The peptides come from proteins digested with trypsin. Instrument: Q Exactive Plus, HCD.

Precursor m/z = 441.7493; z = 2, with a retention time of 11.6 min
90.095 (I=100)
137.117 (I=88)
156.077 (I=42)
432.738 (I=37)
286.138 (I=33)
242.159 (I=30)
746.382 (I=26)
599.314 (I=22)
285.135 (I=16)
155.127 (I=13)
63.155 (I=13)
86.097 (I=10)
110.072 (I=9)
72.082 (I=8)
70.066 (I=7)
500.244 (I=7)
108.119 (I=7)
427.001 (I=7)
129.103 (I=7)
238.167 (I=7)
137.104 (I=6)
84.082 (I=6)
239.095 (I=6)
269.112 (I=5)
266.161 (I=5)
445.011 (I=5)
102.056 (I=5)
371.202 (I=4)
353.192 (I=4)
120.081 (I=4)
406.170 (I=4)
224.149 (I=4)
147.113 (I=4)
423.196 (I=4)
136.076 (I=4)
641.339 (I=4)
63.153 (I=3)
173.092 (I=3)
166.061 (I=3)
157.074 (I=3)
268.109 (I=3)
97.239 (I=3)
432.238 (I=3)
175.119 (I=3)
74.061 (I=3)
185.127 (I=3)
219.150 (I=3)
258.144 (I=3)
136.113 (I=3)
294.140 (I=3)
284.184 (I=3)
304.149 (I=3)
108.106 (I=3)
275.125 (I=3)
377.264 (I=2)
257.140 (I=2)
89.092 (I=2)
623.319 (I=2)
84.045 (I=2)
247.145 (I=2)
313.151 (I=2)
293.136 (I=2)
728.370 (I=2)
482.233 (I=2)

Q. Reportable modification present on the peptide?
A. The answer is yes: a heavy SILAC label on K1 and a heavy SILAC label on K7.

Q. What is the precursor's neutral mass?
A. From (m/z − 1.00728) × 2 we get 881.484 Da.

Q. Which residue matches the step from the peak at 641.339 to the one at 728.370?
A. Peak-to-peak difference 87.031; matches serine (S), residue mass 87.032.

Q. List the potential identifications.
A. K(+8)FVEESK(+8) - high

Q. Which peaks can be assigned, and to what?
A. 72.082 = imm V; 84.045 = imm E-H2O; 102.056 = imm E; 120.081 = imm F; 137.117 = y1-H2O+; 155.127 = y1+; 224.149 = y2-H2O+; 242.159 = y2+; 284.184 = b2+; 353.192 = y3-H2O+; 371.202 = y3+; 482.233 = y4-H2O+; 500.244 = y4+; 599.314 = y5+; 641.339 = b5+; 728.370 = b6+; 746.382 = y6+

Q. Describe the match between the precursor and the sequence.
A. Calculated m/z: 441.7487; error: +1.3 ppm.

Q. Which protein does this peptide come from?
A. LD24968p (Dmel\CG3847, Q9W403), residues 256 to 262; the same sequence is also encoded elsewhere (other genes: 1).

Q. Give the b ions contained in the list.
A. b2, b5 and b6.